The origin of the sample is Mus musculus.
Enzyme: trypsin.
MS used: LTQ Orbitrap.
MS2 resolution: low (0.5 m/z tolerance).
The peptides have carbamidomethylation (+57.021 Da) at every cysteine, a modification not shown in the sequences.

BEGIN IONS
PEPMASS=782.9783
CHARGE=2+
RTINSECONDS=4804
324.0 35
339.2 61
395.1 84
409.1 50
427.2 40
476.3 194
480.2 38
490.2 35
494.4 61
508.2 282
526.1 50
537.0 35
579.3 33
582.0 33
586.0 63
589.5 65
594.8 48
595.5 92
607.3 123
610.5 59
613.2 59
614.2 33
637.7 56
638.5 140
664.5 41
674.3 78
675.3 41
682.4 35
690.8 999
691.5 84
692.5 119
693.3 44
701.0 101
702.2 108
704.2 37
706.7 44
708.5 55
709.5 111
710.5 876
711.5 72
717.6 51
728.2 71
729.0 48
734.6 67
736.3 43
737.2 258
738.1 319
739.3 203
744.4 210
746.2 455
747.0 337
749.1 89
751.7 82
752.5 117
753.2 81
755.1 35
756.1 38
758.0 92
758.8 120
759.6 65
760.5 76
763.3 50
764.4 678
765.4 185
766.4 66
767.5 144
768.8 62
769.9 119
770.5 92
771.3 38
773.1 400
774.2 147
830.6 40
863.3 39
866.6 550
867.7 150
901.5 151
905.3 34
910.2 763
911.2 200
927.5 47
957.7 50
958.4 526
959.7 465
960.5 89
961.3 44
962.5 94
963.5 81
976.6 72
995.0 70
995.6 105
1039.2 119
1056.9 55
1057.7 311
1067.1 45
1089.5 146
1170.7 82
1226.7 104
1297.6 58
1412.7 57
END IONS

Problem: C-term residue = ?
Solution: Lysine, symbol K.

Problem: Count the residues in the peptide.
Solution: The peptide has 15 residues.

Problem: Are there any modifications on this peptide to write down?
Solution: Yes, as follows: a heavy SILAC label on K15.

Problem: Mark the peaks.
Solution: 339.2 is y3 +ADK[Label:13C(6)], 476.3 is y4 +H, 702.2 is y6 +LI, 901.5 is y8 +AQ, 958.4 is y9 +G, 1057.7 is y10 +V, 1170.7 is y11 +I, 586.0 is y11 2+, 690.8 is y13 2+ +PL, 395.1 is b4, 508.2 is b5 +I, 607.3 is b6 +V, 664.5 is b7 +G, 976.6 is b10 +AQL, 1089.5 is b11 +I, 1226.7 is b12 +H, 1297.6 is b13 +A, 1412.7 is b14 +D, 490.2 is b5-H2O, 579.3 is a6

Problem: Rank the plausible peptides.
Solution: ALPLIVGAQLIHADK[Label:13C(6)] (confidence 99%)